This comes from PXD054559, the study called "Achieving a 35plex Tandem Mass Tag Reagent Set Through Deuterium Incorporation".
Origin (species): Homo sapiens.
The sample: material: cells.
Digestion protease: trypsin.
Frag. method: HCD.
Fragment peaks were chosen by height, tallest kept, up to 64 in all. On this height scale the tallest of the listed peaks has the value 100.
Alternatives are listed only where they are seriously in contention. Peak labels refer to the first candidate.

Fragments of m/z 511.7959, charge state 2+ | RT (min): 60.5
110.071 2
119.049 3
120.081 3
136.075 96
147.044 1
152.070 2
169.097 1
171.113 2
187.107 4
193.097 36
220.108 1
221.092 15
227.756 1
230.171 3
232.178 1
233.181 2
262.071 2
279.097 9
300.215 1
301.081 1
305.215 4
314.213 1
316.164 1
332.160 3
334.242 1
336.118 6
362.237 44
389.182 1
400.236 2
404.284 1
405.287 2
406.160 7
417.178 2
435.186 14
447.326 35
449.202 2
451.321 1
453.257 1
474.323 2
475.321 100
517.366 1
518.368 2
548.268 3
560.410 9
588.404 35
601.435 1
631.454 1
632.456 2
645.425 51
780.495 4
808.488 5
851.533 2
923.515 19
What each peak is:
y4: 435.186
y5 +I: 548.268
b1 +(tmtpro)-G: 362.237
b2 +I: 475.321
b3 +I: 588.404
b4 +G: 645.425
b5 +Y: 808.488
y4-H2O: 417.178
a1: 334.242
a2: 447.326
a3: 560.410
a5: 780.495
internal IG: 171.113
internal GY-CO: 193.097
internal GY: 221.092
imm Y: 136.075
cleaved tag: 305.215
Hits:
- (tmtpro)-GIIGYD(-h2o)V: 0.65
- another sequence or form: 0.35